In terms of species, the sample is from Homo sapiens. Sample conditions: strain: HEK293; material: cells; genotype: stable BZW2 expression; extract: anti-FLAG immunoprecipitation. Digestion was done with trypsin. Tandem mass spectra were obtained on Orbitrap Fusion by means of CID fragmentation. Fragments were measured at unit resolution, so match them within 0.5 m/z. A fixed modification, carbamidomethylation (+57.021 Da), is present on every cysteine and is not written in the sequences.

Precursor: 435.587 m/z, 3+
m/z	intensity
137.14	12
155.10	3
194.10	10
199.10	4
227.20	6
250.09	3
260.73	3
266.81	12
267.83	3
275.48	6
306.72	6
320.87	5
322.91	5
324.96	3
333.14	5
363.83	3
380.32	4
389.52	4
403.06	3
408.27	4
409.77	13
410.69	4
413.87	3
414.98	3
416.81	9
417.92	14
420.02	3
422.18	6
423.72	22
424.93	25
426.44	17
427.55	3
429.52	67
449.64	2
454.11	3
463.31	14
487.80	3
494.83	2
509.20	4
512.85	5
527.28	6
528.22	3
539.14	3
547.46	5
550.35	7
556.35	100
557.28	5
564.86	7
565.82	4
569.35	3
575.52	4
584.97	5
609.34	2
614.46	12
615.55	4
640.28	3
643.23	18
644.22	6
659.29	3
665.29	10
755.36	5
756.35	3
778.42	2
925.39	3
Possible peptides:
1. GK[+8.0142]SVFLDQMK[+8.0142]K[+8.0142] (very strong)
Molecular formula: C39[13C]18H97N9[15N]6O16S
Intensity explained: 50%
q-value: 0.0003
Measured neutral mass: 1303.739 Da
Ion assignments: 137.14 y1-H2O or y2-H2O++, 155.10 y1, 194.10 b2, 333.14 y5++, 380.32 b4, 416.81 y10+++, 422.18 y3, 429.52 p-H2O+++, 463.31 y7++, 512.85 y8++, 527.28 b5, 550.35 y4, 556.35 y9++, 640.28 b6, 665.29 y5, 755.36 b7, 756.35 b7 iso1, 778.42 y6, 925.39 y7